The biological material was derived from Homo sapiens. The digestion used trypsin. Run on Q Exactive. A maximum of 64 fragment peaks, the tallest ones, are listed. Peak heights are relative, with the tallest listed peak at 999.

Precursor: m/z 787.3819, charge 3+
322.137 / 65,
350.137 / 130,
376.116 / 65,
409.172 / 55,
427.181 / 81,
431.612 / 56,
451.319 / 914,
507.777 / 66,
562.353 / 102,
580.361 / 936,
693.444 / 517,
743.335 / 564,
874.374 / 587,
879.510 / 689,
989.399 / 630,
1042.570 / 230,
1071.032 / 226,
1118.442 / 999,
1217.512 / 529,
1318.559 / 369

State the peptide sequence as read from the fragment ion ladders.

For precursor m/z 787.3819 and charge 3+: neutral mass 2359.124 Da.

y ions: C-terminus first, starting mass water plus a proton (19.018):
y1 451.319: +432.301 = K(+304.21)
y2 580.361: +129.042 = E
y3 693.444: +113.083 = L/I
y? 879.510: +186.066 = a mass that would fit W, or A + D, or E + G
y? 1042.570: +163.060 = Y
Remaining mass between the last y ion and MH+: 1317.56 = an unassigned stretch

The b series is read from the N-terminus and starts from a proton (1.007):
b? 743.335: +742.328 = an unassigned stretch
b? 874.374: +131.039 = M
b? 989.399: +115.025 = D
b? 1118.442: +129.043 = E
b? 1217.512: +99.070 = V
b? 1318.559: +101.047 = T

The steps fix (742.328 Da)MDEVTY(186.066 Da)LEK[+304.2071], where a mass stands for residues that they leave open. Leu and Ile weigh the same, so both are written L.

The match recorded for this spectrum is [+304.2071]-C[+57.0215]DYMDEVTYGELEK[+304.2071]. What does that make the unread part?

742.328 = [+304.2071]-C[+57.0215]DY (calculated 742.328)
186.066 = GE (calculated 186.064)
Peptide mass: 2359.121 Da (calculated).

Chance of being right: 99%
What each peak is: 322.14 = internal TYG | 350.14 = internal YGE | 376.12 = internal MDE | 451.32 = y1 | 562.35 = y2-H2O | 580.36 = y2 | 693.44 = y3 | 743.34 = b3 | 874.37 = b4 | 879.51 = y5 | 989.40 = b5 | 1042.57 = y6 | 1118.44 = b6 | 1217.51 = b7 | 1318.56 = b8